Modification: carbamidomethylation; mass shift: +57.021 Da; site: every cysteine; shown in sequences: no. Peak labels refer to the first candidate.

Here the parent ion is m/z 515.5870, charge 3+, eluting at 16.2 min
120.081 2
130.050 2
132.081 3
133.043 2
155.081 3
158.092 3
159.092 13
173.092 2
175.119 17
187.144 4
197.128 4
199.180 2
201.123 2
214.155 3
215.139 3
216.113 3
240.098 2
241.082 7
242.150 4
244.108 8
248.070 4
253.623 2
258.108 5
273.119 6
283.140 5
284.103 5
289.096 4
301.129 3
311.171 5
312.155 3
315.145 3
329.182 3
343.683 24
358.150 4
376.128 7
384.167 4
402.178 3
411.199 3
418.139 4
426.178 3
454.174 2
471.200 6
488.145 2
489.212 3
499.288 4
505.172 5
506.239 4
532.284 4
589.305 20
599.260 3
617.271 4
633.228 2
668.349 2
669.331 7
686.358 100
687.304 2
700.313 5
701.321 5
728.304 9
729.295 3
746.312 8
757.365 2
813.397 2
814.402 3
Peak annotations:
133.043,immonium C(cam)
155.081,int. PG
158.092,y1-17
175.119,y1
201.123,int. IS
214.155,a2
240.098,int. QE-18
242.150,b2
248.070,int. SC
258.108,int. QE
283.140,int. PGQ
289.096,int. CQ
311.171,b3-18
312.155,b3-17
329.182,b3
343.683,y6^2
376.128,int. SCQ
411.199,int. PGQQ
418.139,int. CQE
471.200,b4-18
489.212,b4
505.172,int. SCQE
532.284,y4
589.305,y5
599.260,b5-18
617.271,b5
668.349,y6-18
669.331,y6-17
686.358,y6
728.304,b6-18
746.312,b6
Call: QISCQEIPGQQTR
Estimated confidence: confident
Theoretical neutral mass: 1543.7413 Da | Precursor error: -1.4 ppm | Explained intensity: 69% | Bond coverage: 9 of 12

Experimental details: The sample was digested using trypsin. Instrument of acquisition: Q Exactive.